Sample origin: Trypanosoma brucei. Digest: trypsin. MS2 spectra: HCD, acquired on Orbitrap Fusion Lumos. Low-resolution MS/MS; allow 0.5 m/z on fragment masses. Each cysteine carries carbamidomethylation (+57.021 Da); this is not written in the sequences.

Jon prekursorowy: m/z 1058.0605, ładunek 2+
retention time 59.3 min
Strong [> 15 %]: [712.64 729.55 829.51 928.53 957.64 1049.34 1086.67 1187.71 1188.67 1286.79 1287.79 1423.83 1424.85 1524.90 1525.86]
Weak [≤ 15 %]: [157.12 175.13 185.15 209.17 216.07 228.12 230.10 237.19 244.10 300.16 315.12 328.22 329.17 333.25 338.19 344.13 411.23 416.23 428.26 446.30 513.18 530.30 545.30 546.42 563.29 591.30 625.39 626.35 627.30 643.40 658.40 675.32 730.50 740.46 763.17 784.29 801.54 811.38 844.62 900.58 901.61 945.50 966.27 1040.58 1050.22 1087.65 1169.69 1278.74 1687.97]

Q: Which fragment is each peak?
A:
y(1)+ +R: 175.13
y(3)+ +SA: 333.25
y(4)+ +L: 446.30
y(5)+ +V: 545.30
y(6)+ +L: 658.40
y(7)+ +A: 729.55
y(9)+ +LD: 957.64
y(10)+ +E: 1086.67
y(11)+ +T: 1187.71
y(12)+ +V: 1286.79
y(13)+ +H: 1423.83
y(13)++: 712.64
y(14)+ +T: 1524.90
y(14)++: 763.17
y(15)+ +Y: 1687.97
y(16)++ +N: 901.61
y(17)++ +E: 966.27
b(2)+ +AI: 185.15
b(4)+ +EN: 428.26
b(5)+ +Y: 591.30
b(7)+ +TH: 829.51
b(8)+ +V: 928.53
y(2)-H2O+: 228.12
y(11)-H2O+: 1169.69
b(4)-NH3+: 411.23
b(6)-NH3+: 675.32
b(7)-H2O+: 811.38
a(5)+: 563.29
a(7)+: 801.54
a(8)+: 900.58
y(1)-H2O+ or a(2)+: 157.12
y(8)+ or y(15)++: 844.62
precursor-H2O++: 1049.34
y(7)+ isotope: 730.50
y(10)+ isotope: 1087.65
y(11)+ isotope: 1188.67
y(12)+ isotope: 1287.79
y(13)+ isotope: 1424.85
y(14)+ isotope: 1525.86

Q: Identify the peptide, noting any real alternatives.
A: AIENYTHVTELDALVLSAR
Assignment confidence: very strong, 99%
Could also be: none

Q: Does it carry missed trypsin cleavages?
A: No.